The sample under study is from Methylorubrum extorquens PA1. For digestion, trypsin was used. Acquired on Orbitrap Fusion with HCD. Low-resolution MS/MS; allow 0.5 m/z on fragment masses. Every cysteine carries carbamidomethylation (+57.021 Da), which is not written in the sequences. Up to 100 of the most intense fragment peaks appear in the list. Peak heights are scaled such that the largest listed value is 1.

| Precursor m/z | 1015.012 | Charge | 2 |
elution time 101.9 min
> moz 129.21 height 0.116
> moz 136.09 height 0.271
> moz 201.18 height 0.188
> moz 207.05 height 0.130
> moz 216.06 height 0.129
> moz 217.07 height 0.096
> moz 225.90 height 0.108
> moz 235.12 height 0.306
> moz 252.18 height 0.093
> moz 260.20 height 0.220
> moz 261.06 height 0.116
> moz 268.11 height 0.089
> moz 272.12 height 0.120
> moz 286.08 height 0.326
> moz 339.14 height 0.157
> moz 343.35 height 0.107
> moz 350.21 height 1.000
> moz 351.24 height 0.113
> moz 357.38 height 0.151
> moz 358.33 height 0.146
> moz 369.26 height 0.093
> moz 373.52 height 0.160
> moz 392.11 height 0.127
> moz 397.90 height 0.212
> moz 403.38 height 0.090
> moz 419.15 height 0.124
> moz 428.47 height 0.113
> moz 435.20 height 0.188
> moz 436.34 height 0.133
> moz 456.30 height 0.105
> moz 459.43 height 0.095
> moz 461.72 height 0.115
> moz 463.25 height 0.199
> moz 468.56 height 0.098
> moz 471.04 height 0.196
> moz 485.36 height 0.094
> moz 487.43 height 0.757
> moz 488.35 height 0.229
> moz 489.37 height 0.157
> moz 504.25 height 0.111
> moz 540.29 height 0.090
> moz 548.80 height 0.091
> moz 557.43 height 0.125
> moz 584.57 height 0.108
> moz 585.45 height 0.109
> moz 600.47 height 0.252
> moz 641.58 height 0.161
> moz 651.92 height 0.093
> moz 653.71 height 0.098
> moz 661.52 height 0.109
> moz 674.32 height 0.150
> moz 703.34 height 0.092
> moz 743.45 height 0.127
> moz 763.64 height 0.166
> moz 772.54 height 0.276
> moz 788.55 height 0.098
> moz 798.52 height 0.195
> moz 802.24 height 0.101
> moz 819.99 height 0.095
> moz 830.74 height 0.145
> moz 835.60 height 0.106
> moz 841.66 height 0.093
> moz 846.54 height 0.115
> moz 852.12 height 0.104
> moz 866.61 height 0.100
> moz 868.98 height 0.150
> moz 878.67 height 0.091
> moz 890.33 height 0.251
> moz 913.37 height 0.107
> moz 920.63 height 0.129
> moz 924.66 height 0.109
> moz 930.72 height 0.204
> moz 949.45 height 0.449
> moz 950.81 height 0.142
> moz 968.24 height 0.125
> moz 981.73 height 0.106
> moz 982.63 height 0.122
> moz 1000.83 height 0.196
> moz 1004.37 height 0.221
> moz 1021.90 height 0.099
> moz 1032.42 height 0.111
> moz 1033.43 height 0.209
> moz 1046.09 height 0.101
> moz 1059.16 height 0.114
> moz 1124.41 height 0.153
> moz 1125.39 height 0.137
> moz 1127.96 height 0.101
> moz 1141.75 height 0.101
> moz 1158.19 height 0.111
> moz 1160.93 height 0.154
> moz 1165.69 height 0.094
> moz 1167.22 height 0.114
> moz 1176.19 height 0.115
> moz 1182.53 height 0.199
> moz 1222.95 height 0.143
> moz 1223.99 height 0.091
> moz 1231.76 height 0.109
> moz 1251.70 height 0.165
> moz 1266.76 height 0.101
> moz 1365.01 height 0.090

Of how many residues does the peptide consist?
It has 17 residues.

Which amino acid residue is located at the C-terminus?
K, lysine.

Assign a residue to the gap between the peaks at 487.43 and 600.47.
The difference is 113.04, which corresponds to leucine or isoleucine (L/I), residue mass 113.08.

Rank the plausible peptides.
YADLSQECLWYIGGIIK, probability 0.99

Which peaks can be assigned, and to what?
b2 235.12 | y2 260.20 | b3 350.21 | b3 M+1 351.24 | b4 463.25 | y5 487.43 | y5 M+1 488.35 | y6 600.47 | y7 763.64 | y8 or b8-H2O 949.45

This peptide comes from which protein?
Glutamine synthetase (glnA, A0A1S1P5A7), residues 288 to 304.

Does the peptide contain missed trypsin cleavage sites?
There are none.

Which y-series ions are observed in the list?
y2, y5, y6 and y7.

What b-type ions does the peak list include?
b2, b3 and b4.